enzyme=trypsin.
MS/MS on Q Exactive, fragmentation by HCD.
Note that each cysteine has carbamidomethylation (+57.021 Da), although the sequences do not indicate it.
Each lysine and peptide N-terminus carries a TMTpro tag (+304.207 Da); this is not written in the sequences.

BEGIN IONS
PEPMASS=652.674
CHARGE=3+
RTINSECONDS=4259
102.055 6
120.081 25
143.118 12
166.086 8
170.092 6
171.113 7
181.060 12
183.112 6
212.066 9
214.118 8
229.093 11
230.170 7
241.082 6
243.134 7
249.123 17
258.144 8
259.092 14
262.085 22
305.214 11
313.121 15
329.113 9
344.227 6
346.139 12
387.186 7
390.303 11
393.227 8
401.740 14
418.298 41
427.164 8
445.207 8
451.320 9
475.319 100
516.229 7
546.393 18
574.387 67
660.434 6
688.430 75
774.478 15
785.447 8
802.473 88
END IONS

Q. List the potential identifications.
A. LGVNNISGIEEVNM[+15.9949]F
Confidence: confident, 99%
Other possibilities: none found

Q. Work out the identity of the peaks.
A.
immonium E	102.055
immonium F	120.081
int. GI-CO	143.118
y1	166.086
int. GI	171.113
int. VN	214.118
int. NN	229.093
int. EE-H2O	241.082
int. IE	243.134
y2-CH4SO	249.123
int. ISG	258.144
int. EE	259.092
int. NM[+15.9949]	262.085
cleaved tag	305.214
y2	313.121
int. SGIE	387.186
a1	390.303
b1	418.298
y3	427.164
b2	475.319
a3	546.393
b3	574.387
a4	660.434
b4	688.430
a5	774.478
b5-NH3	785.447
b5	802.473

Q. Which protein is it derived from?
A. Transcription factor BTF3 (BTF3, P20290), residues 95 to 109.

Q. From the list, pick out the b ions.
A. b1, b2, b3, b4 and b5.

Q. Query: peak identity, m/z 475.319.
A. The ion b2 gives the peak at m/z 475.319; it corresponds to the first 2 residues (LG), charge 1+.

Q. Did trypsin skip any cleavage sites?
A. No missed cleavages.